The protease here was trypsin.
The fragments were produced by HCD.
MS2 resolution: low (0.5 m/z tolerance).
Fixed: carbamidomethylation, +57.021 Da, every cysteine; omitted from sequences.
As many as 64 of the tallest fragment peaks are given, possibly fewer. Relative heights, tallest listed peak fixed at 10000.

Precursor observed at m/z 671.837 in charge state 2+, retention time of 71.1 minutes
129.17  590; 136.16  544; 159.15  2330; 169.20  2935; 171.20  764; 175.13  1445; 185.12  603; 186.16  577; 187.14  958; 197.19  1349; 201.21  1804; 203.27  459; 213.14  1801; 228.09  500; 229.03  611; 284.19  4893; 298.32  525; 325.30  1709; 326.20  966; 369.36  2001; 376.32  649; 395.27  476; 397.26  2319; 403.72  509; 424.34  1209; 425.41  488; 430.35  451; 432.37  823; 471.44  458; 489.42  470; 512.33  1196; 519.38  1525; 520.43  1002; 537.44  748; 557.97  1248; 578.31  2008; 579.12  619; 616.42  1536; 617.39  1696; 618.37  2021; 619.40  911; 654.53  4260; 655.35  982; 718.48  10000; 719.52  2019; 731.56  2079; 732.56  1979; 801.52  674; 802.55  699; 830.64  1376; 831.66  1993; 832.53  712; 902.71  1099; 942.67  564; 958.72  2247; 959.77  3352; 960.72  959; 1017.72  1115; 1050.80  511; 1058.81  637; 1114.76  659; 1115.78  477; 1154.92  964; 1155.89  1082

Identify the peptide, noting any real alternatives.
DLPDALPADM[Oxidation]IR (very high, 98%)

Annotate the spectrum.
{"175.13": "y1", "201.21": "a2", "229.03": "b2", "298.32": "a3", "512.33": "b5", "557.97": "y10^2", "718.48": "y6", "719.52": "y6 13C", "831.66": "y7", "832.53": "y7 13C", "902.71": "y8", "1017.72": "y9", "1114.76": "y10", "1115.78": "y10 13C"}